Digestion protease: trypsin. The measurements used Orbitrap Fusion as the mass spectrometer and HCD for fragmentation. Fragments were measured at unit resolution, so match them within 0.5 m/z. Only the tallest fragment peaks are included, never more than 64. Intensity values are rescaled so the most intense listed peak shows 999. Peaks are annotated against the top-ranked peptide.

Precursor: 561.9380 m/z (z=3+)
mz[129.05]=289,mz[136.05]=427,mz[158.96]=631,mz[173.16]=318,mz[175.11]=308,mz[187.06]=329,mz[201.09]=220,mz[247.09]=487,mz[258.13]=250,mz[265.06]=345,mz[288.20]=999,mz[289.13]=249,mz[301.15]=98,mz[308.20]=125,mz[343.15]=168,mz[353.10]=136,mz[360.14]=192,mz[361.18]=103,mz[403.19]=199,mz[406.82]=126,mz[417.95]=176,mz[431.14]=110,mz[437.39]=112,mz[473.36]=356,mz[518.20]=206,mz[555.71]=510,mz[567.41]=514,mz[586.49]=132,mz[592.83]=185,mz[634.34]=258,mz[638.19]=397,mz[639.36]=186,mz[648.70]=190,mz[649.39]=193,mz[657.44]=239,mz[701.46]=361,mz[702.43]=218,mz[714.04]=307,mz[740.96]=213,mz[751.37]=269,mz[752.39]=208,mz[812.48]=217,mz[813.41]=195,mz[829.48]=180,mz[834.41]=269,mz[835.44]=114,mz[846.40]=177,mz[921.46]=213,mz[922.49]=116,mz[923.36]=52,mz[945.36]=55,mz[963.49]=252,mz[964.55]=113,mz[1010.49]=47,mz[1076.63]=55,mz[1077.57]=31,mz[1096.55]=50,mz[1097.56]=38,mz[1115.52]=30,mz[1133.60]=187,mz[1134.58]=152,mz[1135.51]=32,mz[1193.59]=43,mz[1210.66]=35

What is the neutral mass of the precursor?
1682.792 Da, which is the difference m/z − 1.00728 multiplied by 3.

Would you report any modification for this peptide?
None.

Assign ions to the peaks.
175.11  y1 +R
288.20  y2 +I
403.19  y3 +D
634.34  y5 +CK
834.41  y7 +TV
417.95  y7²⁺
963.49  y8 +E
1076.63  y9 +L
1133.60  y10 +G
567.41  y10²⁺
648.70  y11²⁺ +Y
187.06  b2 +GE
301.15  b3 +N
473.36  y8-H2O²⁺
1115.52  y10-H2O
158.96  a2
360.14  a4
136.05  Imm-Y
835.44  y7 isotope
964.55  y8 isotope
1077.57  y9 isotope
1134.58  y10 isotope

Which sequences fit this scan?
GENSYGLETVCKDIR
Estimated confidence: almost certain

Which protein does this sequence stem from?
Phosphatidylinositol-3,5-bisphosphate 3-phosphatase MTMR2 (Mtmr2, Q9Z2D1), residues 145 to 159 (shared; other genes: 1).

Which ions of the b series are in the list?
b2 and b3.

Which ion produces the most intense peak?
mz=288.20; ion=y2; description=the last 2 residues (IR), charge 1+

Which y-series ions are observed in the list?
y1, y2, y3, y5, y7, y8, y9, y10 and y11.